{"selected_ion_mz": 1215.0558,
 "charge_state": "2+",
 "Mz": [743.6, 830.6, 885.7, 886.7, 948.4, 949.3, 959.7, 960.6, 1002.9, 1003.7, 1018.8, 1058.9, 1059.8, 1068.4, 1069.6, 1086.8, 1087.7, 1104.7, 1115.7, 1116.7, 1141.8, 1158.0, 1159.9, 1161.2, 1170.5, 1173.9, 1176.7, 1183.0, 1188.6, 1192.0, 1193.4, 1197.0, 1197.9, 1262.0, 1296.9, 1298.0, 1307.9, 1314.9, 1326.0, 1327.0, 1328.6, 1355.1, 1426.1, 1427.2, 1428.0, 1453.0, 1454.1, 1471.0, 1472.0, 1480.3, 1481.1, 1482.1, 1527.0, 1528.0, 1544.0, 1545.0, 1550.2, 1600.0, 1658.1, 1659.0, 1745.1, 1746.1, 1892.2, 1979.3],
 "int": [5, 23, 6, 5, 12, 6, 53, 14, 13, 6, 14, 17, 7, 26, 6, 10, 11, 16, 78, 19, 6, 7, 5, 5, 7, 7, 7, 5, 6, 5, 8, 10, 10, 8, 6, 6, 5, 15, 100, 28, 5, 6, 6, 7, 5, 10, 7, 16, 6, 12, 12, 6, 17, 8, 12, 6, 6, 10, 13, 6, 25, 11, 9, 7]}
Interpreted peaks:
- y5, 743.6
- y6 +S, 830.6
- y7 +E, 959.7
- y8 +V, 1058.9
- y9 +G, 1115.7
- y11 +PI, 1326.0
- y12 +W(+31.99), 1544.0
- y13 +N, 1658.1
- y14 +S, 1745.1
- y15 +F, 1892.2
- y17++ +GS, 1018.8
- y18++ +V, 1068.4
- y19++ +F, 1141.8
- b8, 886.7
- b9 +W(+31.99), 1104.7
- b11 +PI, 1314.9
- b13 +GV, 1471.0
- b14 +E, 1600.0
- y11-H2O, 1307.9
- y12-NH3, 1527.0
- b9-H2O, 1086.8
- b9-NH3, 1087.7
- b11-H2O, 1296.9
- b13-H2O, 1453.0
- a10, 1173.9
- y7 13C, 960.6
- y8 13C, 1059.8
- y9 13C, 1116.7
- y11 13C, 1327.0
- b13-H2O 13C, 1454.1
- b13 13C, 1472.0
- y12-NH3 13C, 1528.0
- y12 13C, 1545.0
- y14 13C, 1746.1
Best candidate: FFVGSFSNW(+31.99)PIGVESYEFER (prob. 90%)
Modified residues: dioxidation on W9
Theoretical neutral mass: 2428.1012 Da
Protein match: Amine oxidase domain-containing protein (SELMODRAFT_439136, D8R2P3)
Species: Selaginella moellendorffii

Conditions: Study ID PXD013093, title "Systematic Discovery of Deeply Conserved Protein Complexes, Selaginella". The sample analysed here came from Selaginella moellendorffii. Proteins were digested with trypsin. The instrument in this experiment was Orbitrap Fusion Lumos. Fragment tolerance: 0.5 m/z.